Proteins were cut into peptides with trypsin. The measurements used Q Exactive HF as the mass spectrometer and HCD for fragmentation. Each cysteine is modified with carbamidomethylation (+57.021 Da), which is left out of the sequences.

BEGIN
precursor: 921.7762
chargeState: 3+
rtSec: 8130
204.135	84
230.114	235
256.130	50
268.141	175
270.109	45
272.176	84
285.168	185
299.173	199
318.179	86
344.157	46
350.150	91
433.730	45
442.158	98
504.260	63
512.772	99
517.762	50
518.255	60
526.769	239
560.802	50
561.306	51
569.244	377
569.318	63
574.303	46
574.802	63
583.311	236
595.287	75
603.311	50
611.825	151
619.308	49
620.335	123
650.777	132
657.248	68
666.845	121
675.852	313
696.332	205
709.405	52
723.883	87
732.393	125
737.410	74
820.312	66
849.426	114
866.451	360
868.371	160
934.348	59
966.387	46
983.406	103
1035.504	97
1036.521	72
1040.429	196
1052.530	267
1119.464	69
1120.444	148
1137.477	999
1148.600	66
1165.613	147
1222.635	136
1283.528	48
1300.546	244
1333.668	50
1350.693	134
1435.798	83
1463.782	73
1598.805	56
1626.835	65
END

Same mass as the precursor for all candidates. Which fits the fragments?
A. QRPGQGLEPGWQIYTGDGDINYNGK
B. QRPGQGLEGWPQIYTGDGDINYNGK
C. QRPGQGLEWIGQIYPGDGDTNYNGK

C, that is, QRPGQGLEWIGQIYPGDGDTNYNGK. Number of matched b and y ions: 7 for A, 7 for B and 25 for C.

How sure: confident
Identified fragments: y2 at 204.135, b2-NH3 at 268.141, internal PGD at 270.109, b2 at 285.168, internal QGL at 299.173, y3 at 318.179, b8^2 at 433.730, internal PGDGD at 442.158, b9-H2O^2 at 517.762, b9-NH3^2 at 518.255, b9^2 at 526.769, y11^2 at 569.244, b10-H2O^2 at 574.303, b10-NH3^2 at 574.802, b10^2 at 583.311, y5 at 595.287, b11-NH3^2 at 603.311, b11^2 at 611.825, y12^2 at 650.777, b12-H2O^2 at 666.845, b12^2 at 675.852, y6 at 696.332, b13-NH3^2 at 723.883, b13^2 at 732.393, b7 at 737.410, b8-NH3 at 849.426, b8 at 866.451, y9-NH3 at 966.387, y9 at 983.406, b9-NH3 at 1035.504, y10 at 1040.429, b9 at 1052.530, y11-H2O at 1119.464, y11 at 1137.477, b10 at 1165.613, b11 at 1222.635, y12-NH3 at 1283.528, y12 at 1300.546, b12-NH3 at 1333.668, b12 at 1350.693, b13 at 1463.782, b14 at 1626.835